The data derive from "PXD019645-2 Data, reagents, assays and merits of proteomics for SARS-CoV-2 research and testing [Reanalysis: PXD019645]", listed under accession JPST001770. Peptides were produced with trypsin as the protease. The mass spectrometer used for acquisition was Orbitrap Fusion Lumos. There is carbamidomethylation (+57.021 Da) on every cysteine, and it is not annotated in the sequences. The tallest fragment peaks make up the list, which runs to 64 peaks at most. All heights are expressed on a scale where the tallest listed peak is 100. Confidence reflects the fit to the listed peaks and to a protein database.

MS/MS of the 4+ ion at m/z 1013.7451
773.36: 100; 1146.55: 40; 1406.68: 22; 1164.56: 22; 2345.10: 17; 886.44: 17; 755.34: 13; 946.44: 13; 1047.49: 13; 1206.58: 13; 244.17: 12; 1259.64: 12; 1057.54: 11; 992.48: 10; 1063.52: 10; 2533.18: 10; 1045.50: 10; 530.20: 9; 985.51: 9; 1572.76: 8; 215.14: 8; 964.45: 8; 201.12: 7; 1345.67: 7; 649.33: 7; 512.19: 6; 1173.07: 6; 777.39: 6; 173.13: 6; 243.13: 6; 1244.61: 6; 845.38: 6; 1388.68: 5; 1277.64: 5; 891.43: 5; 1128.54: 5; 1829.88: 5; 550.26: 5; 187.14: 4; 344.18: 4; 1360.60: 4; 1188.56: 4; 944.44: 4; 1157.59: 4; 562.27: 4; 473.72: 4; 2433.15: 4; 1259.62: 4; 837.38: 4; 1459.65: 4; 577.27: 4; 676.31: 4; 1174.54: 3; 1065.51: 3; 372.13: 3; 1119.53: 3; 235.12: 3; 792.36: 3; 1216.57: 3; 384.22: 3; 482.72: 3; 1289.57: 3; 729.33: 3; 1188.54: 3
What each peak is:
173.13	a2+
187.14	internal TL-CO
201.12	b2+
215.14	internal TL
235.12	internal PH
243.13	internal LE
244.17	y2+
344.18	internal TLE
372.13	internal PNC
384.22	y4-H2O+
530.20	internal PNCGT
550.26	b5+
562.27	y5+
577.27	internal PDHVQ
649.33	b6+
676.31	y6+
755.34	y7-H2O+
773.36	y7+
777.39	b7+
886.44	y8+
891.43	b8+
985.51	y9+
992.48	b9+
1045.50	b10-H2O+
1063.52	b10+
1146.55	b11-H2O+
1157.59	y11+
1164.56	b11+
1173.07	y22++
1216.57	y23++
1244.61	y12+
1259.64	b12-H2O+
1277.64	b12+
1345.67	y13+
1388.68	b13-H2O+
1406.68	b13+
1572.76	y30-NH3++
1829.88	y17+
2345.10	y22+
2533.18	y24+
Proposed peptides: {"VTPDHVQNTATLEITSPTTESPHSYTSTAVIPNCGTPK": "99%"}
Formula: C173H275N47O63S | Monoisotopic mass: 4050.9481 Da | Explained intensity: 77% | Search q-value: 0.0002 | Neutral mass: 4050.951 Da